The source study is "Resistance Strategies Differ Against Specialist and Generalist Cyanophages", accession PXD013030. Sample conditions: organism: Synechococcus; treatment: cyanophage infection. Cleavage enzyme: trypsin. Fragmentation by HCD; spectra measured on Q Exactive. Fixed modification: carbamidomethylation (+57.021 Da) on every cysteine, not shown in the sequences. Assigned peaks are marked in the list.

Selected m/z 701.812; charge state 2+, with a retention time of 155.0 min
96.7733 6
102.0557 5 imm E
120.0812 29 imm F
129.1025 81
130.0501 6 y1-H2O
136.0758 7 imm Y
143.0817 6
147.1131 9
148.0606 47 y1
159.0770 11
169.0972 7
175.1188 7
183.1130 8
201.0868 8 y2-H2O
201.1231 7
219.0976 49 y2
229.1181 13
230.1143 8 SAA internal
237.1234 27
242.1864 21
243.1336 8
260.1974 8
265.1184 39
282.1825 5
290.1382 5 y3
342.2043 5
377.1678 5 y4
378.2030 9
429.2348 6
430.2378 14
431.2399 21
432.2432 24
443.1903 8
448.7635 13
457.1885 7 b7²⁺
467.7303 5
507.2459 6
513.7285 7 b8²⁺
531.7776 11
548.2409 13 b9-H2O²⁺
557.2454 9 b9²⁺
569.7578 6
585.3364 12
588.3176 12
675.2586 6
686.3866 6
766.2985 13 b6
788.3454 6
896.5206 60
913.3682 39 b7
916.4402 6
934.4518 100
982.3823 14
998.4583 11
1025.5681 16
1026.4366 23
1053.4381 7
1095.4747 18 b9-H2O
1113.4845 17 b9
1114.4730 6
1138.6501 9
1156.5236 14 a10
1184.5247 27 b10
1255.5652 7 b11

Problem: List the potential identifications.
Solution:
1. DTDRDYFLSAAE: 0.99

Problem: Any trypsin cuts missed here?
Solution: 1 missed, following R4.